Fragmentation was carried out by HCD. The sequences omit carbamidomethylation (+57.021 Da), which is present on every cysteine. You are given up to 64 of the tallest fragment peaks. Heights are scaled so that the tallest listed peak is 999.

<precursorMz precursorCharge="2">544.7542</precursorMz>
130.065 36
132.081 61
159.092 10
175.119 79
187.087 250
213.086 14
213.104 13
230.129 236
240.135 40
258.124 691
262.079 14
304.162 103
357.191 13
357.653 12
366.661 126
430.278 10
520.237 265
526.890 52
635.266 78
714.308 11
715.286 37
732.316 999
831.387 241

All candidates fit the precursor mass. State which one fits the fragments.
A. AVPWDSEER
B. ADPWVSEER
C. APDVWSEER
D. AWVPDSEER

Option: D; peptide: AWVPDSEER. For the b and y ions, the match counts are 4 for A, 3 for B, 3 for C and 9 for D.

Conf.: 99%
Assigned peaks:
175.119: y1+
304.162: y2+
520.237: y4+
635.266: y5+
732.316: y6+
366.661: y6++
831.387: y7+
258.124: b2+
357.191: b3+
714.308: y6-H2O+
715.286: y6-NH3+
357.653: y6-H2O++
230.129: a2+
213.086: int(PD)
159.092: W immonium